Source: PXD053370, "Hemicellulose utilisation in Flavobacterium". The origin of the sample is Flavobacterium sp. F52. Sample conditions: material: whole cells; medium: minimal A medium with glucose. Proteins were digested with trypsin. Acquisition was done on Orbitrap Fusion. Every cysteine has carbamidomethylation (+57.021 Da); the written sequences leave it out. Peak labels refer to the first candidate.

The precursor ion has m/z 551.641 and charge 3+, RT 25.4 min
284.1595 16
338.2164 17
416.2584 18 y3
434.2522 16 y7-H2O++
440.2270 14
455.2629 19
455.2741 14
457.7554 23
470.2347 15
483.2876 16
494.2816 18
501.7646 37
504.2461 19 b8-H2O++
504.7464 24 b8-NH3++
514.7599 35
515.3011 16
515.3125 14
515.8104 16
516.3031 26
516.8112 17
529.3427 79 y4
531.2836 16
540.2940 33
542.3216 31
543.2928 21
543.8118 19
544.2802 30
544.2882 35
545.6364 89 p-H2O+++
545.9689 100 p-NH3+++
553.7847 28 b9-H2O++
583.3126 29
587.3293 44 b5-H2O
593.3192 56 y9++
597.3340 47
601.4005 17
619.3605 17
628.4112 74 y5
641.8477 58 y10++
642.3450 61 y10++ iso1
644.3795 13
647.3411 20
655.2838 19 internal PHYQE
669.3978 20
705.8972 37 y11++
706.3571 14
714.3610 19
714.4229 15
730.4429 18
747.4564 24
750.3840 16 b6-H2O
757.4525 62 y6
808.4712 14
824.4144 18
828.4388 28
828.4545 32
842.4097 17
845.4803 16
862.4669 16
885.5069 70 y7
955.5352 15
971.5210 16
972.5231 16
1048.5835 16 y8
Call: ELKPHYQEVIQLR
Est. probability: 0.99
Mods: none
Molecular formula: C75H121N21O21
Share of listed intensity explained: 49%
Measured neutral mass: 1651.901 Da